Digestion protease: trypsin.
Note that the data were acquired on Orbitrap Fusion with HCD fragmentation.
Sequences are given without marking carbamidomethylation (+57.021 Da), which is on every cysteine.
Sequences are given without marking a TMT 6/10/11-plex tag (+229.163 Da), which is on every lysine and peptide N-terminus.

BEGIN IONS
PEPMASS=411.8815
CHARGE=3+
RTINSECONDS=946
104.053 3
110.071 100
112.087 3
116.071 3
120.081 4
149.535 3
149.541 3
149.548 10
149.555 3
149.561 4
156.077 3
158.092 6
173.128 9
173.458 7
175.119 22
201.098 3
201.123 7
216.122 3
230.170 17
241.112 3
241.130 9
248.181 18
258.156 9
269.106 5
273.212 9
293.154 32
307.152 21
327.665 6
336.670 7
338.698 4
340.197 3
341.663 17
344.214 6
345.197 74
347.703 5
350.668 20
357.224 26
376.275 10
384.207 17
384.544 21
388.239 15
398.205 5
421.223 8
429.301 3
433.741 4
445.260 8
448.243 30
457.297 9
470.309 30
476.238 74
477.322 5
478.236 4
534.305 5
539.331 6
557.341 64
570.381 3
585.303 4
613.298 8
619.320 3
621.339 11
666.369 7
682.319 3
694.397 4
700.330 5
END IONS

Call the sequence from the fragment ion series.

Neutral precursor mass: 1232.623 Da, from m/z 411.8815 at charge 3+.

Reading the y ions from the C-terminus, with water plus a proton (19.018) as the start:
y1 175.119: +156.101 = R
y3 421.223: +246.104 = a gap (could be M(+15.99) + V, in either order)
y4 534.305: +113.082 = L/I
y5 621.339: +87.034 = S
What remains between the final y ion and the whole peptide (MH+)? 612.29 = a gap of unknown composition

b series, read from the N-terminus, beginning at a proton (1.007):
b1 345.197: +344.190 = D with the terminal +229.16
b2 476.238: +131.041 = M
b3 613.298: +137.060 = H
b4 700.330: +87.032 = S

That gives DMHSL<gap 246.104>R; these steps do not settle the rest. Leu and Ile weigh the same, so both are written L.

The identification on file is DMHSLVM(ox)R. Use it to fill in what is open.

The gap of 246.104 is VM(ox), calculated 246.104.
Calculated mass 1232.621 Da; observed 1232.623 Da.

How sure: 0.99
Annotation:
ion	m/z
y1	175.119
y3	421.223
y4	534.305
y5	621.339
b1	345.197
b2	476.238
b3	613.298
b3^2	307.152
b4	700.330
b4^2	350.668
y1-17	158.092
y2-64	258.156
y3-64	357.224
y4-64	470.309
y5-64	557.341
y6-64	694.397
b4-18	682.319
b4-18^2	341.663
b5-18^2	398.205
a2	448.243
a3	585.303
int. SL-28	173.128
int. SL	201.123
int. MH-28	241.112
int. MH	269.106
immonium M	104.053
immonium H	110.071
immonium R-17	112.087
tag ion	230.170